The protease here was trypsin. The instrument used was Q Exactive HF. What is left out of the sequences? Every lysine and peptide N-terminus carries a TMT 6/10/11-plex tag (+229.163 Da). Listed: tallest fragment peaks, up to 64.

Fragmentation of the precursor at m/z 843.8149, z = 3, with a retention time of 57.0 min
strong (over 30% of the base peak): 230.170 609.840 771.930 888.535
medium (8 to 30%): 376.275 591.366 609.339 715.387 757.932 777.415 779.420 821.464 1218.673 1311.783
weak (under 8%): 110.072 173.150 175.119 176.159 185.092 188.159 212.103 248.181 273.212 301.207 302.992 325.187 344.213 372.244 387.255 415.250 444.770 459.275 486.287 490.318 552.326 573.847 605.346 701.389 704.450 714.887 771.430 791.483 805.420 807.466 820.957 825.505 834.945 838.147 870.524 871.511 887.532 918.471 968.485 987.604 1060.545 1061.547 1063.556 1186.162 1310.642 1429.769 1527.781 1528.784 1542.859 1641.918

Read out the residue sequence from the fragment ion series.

Precursor neutral mass is 2528.423 Da (m/z 843.8149, charge state 3+).

Beginning at water plus a proton (19.018), read the y ions from the C-terminus:
y1 376.275: +357.257 = K(+229.16)
y2 490.318: +114.043 = N
y3 591.366: +101.048 = T
y4 704.450: +113.084 = L/I
y5 791.483: +87.033 = S
y6 888.535: +97.052 = P
y7 987.604: +99.069 = V
y 1311.783: +324.179 = residues not identified by this step
How far from the last y ion to MH+? 1217.65 = residues not identified by this step

b ions in order from the N-terminus, measured from a proton (1.007):
b1 301.207: +300.200 = A with the terminal +229.16
b2 372.244: +71.037 = A
b3 459.275: +87.031 = S
b 1218.673: +759.398 = residues not identified by this step
b 1429.769: +211.096 = a gap (could be N + P, in either order)
b 1542.859: +113.090 = L/I
b 1641.918: +99.059 = V

These steps get as far as AAS<gap 759.398><gap 211.096>LVPSLTNK, leaving the gaps open. Mass does not tell L from I, so L stands for either.

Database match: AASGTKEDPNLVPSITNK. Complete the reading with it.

759.398 = GTK[+229.1629]ED (calculated 759.397)
211.096 = PN (calculated 211.096)
The whole peptide comes to 2528.442 Da, against 2528.423 measured.

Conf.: 99%
Ion assignments: 609.840 b8²⁺, 888.535 y6, 230.170 cleaved tag, 771.930 b11²⁺, 715.387 b10²⁺, 821.464 b12²⁺, 376.275 y1, 591.366 y3, 1311.783 y10, 1218.673 b8, 490.318 y2, 301.207 b1, 791.483 y5, 987.604 y7, 552.326 b7²⁺, 444.770 y6²⁺, 704.450 y4, 838.147 precursor-NH3³⁺, 273.212 a1, 372.244 b2, 344.213 y4-NH3²⁺, 325.187 internal PNL, 212.103 internal PN, 185.092 internal PS, 1641.918 b12, 871.511 y6-NH3, 1542.859 b11, 870.524 y6-H2O, 459.275 b3, 1429.769 b10